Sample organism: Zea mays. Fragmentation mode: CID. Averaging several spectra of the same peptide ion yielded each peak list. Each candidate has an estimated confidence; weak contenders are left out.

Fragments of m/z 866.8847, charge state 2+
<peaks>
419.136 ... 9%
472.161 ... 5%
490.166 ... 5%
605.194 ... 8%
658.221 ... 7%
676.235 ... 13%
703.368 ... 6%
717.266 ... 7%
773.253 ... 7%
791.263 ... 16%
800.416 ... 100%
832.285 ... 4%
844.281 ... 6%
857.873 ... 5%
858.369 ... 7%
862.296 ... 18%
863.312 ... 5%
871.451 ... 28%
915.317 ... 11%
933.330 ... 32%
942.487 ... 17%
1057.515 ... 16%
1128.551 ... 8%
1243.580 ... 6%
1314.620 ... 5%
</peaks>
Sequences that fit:
1. TDSDADADAAPGESAALR (prob. 0.90)
Mods: none
Chemical formula: C68H109N21O32
Matched intensity: 97%
Backbone bonds with an ion: 8 of 17
Assignments:
y7: 703.368
y8: 800.416
y9: 871.451
y10: 942.487
y11: 1057.515
y12: 1128.551
y13: 1243.580
y14: 1314.620
b4: 419.136
b5: 490.166
b6: 605.194
b7: 676.235
b8: 791.263
b9: 862.296
b10: 933.330
b5-H2O: 472.161
b7-H2O: 658.221
b8-H2O: 773.253
b9-H2O: 844.281
b10-H2O: 915.317
precursor-H2O^2: 857.873
precursor-NH3^2: 858.369
b9+i: 863.312